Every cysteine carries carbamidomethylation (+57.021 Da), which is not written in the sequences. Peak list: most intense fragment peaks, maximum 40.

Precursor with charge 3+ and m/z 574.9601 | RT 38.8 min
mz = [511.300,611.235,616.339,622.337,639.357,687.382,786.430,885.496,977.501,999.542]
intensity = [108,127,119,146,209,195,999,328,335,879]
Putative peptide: FSGGFDINVFQQVHK
Certainty: 90%
Other candidates: n/a
PTMs: none
Molecular formula: C80H115N21O22
Precursor mass error: +3.4 ppm
Backbone bonds with an ion: 5 of 14
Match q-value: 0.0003
Order not shown by the fragments: F1-I7, Q12-K15
Explained peaks: 511.300 [y4], 639.357 [y5], 786.430 [y6], 885.496 [y7], 999.542 [y8], 622.337 [y5-NH3]

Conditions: Sample from Arabidopsis thaliana. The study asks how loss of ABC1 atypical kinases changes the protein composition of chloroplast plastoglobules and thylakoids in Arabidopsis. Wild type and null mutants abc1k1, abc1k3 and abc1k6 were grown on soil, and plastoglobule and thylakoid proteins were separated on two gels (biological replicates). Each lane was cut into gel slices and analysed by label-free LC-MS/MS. Conditions of this sample: strain: Col-0; time: 2.5 weeks growth; medium: soil, 16 hour photoperiod. Enzymatic digestion was performed using trypsin. Data were collected on Q Exactive.